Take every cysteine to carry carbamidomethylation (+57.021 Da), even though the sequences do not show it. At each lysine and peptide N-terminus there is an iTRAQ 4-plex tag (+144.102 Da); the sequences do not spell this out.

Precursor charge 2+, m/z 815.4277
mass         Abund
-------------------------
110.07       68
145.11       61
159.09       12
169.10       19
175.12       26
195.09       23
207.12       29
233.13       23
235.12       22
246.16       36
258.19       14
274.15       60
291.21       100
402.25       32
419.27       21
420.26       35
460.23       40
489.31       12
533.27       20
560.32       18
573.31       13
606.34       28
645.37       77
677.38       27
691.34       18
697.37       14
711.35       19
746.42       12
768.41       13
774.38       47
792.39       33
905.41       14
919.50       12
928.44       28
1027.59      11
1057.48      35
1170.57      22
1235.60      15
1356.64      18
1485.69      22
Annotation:
* 291.21 = y1 +K
* 420.26 = y2 +E
* 606.34 = y3 +W
* 677.38 = y4 +A
* 919.50 = y6 +LE
* 1235.60 = y10
* 258.19 = b1 +L
* 711.35 = b6
* 402.25 = y2-H2O
* 110.07 = imm(H)
* 159.09 = imm(W)
* 145.11 = cleaved tag
Possible peptides:
1. LHGSGDLEAWEK, 99%
PTMs: only the fixed ones; Precursor error: +0.4 ppm; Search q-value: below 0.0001; Precursor neutral mass: 1628.841 Da; Order taken from the database: G3-D6, L7-E8

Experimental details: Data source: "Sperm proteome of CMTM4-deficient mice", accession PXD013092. This sample is of Mus musculus origin. Sample conditions: material: sperm; itraq mix: Cmtm4 knockout and wild type. The proteins had been digested by trypsin. Tandem mass spectra were obtained on Q Exactive.